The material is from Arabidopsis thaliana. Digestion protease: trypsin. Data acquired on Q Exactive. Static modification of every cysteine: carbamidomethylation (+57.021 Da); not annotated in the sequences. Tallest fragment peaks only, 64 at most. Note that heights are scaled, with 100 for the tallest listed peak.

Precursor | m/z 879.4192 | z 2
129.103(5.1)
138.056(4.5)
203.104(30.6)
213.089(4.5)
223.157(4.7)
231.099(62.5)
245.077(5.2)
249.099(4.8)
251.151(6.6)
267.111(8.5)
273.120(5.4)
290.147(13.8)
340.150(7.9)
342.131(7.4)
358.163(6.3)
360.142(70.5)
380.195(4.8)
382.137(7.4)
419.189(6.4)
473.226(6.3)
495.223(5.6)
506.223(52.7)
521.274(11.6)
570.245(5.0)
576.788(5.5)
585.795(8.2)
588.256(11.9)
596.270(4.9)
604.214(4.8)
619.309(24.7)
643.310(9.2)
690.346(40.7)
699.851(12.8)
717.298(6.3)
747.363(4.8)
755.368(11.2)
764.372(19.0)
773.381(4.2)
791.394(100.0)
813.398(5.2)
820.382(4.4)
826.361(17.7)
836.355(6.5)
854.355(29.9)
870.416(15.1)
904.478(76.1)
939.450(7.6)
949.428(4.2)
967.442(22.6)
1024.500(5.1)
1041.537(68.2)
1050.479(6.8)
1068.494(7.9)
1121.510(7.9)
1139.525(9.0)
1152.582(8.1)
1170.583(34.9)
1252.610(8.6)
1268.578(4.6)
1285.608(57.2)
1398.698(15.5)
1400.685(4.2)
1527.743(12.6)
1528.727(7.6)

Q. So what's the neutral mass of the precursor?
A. 1756.824 Da, the result of (m/z minus 1.00728) times 2.

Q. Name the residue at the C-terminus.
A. Aspartate, written D.

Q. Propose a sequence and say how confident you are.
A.
* TEEIDEHLTAISERD | very high, 99%

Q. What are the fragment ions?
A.
  791.394 y7+
  904.478 y8+
  360.142 b3+
  1041.537 y9+
  231.099 b2+
  1285.608 y11+
  506.223 y4+
  690.346 y6+
  1170.583 y10+
  203.104 a2+
  854.355 b7+
  619.309 y5+
  967.442 b8+
  764.372 y13++
  826.361 a7+
  1398.698 y12+
  870.416 prec-H2O++
  290.147 y2+
  699.851 y12++
  1527.743 y13+
  588.256 b5+
  521.274 y9++
  755.368 y13-H2O++
  643.310 y11++
  1139.525 b10+
  1252.610 b11+
  267.111 internal EH
  585.795 y10++
  340.150 internal EID-H2O
  1068.494 b9+
  1121.510 b10-H2O+
  939.450 a8+
  342.131 b3-H2O+
  382.137 internal DEH
  1050.479 b9-H2O+
  251.151 internal HL
  836.355 b7-H2O+
  419.189 y3+
  717.298 b6+
  358.163 internal EID
  473.226 b4+
  495.223 internal IDEH
  576.788 y10-H2O++
  273.120 y2-NH3+
  245.077 internal DE
  570.245 b5-H2O+
  380.195 internal EHL
  249.099 internal EH-H2O
  223.157 internal HL-CO
  1268.578 y11-NH3+
  213.089 b2-H2O+
  820.382 y14-NH3++
  949.428 b8-H2O+
  773.381 y7-H2O+